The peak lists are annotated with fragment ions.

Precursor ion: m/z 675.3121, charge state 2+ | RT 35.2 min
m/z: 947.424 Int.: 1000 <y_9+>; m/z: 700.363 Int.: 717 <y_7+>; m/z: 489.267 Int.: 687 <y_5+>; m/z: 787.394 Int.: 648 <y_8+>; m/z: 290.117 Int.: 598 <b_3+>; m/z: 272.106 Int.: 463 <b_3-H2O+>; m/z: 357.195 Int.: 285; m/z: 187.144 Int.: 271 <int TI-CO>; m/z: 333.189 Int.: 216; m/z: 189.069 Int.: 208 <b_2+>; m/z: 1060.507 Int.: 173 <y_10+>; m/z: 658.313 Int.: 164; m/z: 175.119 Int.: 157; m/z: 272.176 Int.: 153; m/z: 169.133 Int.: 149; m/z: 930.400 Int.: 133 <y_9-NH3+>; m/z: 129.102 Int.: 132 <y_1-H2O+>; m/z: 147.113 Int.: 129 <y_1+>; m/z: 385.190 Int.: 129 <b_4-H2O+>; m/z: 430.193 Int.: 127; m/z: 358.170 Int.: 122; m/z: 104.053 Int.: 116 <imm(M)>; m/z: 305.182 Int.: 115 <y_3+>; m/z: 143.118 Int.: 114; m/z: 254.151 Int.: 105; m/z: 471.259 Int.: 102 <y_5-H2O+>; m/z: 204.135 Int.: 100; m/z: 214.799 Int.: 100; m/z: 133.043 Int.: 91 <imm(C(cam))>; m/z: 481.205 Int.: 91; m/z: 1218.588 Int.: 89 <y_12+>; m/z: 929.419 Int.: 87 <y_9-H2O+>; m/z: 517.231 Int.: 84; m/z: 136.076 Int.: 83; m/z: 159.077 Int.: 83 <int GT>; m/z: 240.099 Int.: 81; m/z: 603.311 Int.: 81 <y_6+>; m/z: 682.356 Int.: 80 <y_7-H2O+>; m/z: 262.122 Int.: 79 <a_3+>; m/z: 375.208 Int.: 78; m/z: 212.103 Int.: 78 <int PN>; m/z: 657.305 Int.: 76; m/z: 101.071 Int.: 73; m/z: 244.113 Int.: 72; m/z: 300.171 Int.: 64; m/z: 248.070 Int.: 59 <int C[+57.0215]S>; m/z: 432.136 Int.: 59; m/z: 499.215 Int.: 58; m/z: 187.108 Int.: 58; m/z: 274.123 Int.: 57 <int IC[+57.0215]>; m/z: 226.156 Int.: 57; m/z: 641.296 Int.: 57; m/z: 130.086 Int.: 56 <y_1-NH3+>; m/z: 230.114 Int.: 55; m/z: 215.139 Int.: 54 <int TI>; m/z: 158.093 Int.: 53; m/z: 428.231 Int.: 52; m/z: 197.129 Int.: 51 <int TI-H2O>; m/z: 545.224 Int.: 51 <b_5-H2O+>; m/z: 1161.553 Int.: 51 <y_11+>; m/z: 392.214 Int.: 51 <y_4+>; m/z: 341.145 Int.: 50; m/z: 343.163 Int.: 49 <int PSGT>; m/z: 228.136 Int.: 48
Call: MGTIC[+57.0215]SPNPSGTK
Reliability: 0.99
Modifications: carbamidomethylation on C5
Precursor mass error: -1.4 ppm
Cleavages seen: 11 of 12
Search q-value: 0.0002
Measured neutral mass: 1348.610 Da
Order not shown by the fragments: G11-T12

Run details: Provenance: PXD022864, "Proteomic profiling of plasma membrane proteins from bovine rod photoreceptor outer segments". Species in the dataset: Bos taurus and Mus musculus. Sample details: material: retina serial section; section number: 2. Protease: trypsin. The spectra come from Q Exactive HF, and fragmentation was by HCD.